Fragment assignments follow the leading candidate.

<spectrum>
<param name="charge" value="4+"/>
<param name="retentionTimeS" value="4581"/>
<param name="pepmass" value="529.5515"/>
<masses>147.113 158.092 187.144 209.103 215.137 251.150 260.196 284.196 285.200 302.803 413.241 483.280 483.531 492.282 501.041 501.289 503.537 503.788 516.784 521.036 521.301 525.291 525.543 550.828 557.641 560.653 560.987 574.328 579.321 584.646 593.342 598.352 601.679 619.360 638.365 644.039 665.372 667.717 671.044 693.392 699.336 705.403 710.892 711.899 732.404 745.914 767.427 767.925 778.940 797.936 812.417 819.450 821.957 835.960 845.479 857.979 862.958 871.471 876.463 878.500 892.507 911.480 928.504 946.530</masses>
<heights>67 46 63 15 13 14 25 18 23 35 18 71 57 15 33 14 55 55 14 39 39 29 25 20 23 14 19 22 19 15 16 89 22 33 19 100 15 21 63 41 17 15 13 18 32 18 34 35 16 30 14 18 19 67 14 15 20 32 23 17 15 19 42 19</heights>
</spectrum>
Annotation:
- 147.113: y1
- 158.092: a2
- 260.196: y2
- 483.280: y16^4
- 483.531: y16^4 isotope
- 501.041: y17^4
- 501.289: y17^4 isotope
- 521.301: y4
- 525.291: parent-NH3^4
- 525.543: parent-NH3^4 isotope
- 560.653: y14^3
- 560.987: y14^3 isotope
- 598.352: y15^3
- 644.039: y16^3
- 667.717: y17^3
- 693.392: y6
- 711.899: b12^2
- 797.936: b14^2
- 862.958: b15-NH3^2
- 871.471: b15^2
- 928.504: b16^2
Ranking: {"NAHLVSLRRFLDTAFNLK": "very strong, 99%"}
Formula: C96H155N29O25
Precursor mass error: +0.9 ppm
Bond coverage: 9 of 17
Protein: 2-oxoglutarate dehydrogenase-like, mitochondrial (Ogdhl, E9Q7L0)
Protein positions: 1005-1022
Species: Mus musculus
Neutral mass: 2114.177 Da
Residues whose order the peaks leave open: V5-D12, T13-A14

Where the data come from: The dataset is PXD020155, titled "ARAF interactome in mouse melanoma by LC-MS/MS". The sample was prepared from Mus musculus. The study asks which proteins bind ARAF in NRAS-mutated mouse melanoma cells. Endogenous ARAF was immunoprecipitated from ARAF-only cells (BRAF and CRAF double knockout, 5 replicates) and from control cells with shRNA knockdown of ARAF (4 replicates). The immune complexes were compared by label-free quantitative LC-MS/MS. Sample conditions: strain: NRAS-mutated mouse melanoma cells; material: cultured melanoma cells; medium: HAM F-12 with 10% fetal bovine serum; extract: anti-ARAF immunoprecipitation, on-bead tryptic digest. Enzyme used for proteolysis: trypsin. MS2 spectra: HCD, acquired on Q Exactive HF-X.